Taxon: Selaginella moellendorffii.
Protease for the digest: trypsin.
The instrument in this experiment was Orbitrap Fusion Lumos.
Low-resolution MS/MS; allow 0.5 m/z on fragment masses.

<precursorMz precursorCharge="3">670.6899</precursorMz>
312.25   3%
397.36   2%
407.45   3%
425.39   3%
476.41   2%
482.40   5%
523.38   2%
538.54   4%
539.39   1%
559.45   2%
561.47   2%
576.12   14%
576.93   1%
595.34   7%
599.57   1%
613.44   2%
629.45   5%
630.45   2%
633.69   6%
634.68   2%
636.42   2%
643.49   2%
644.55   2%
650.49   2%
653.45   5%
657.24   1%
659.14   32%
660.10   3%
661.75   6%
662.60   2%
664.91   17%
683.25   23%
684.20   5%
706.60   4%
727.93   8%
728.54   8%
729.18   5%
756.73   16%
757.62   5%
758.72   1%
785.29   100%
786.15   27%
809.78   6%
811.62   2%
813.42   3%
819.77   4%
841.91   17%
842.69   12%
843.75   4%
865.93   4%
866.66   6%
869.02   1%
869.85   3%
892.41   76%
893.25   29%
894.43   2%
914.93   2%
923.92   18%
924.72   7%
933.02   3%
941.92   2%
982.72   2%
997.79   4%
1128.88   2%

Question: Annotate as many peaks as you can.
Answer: 653.45 = y5, 576.12 = y9^2, 683.25 = y11^2 +VD, 756.73 = y12^2 +F, 785.29 = y13^2 +G, 841.91 = y14^2 +L, 892.41 = y15^2 +T, 312.25 = b3-NH3, 923.92 = b16-NH3^2 or b16-H2O^2, 664.91 = prec-H2O^3

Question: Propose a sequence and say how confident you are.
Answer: QVTLGFVDLLRDDYIDK
P(correct): 0.99

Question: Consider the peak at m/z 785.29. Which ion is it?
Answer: m/z 785.29 = y13^2; the last 13 residues (GFVDLLRDDYIDK), charge 2+.

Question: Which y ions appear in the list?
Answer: y5, y9, y11, y12, y13, y14 and y15.

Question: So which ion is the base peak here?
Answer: Identity of m/z 785.29: y13^2 - the last 13 residues (GFVDLLRDDYIDK), charge 2+.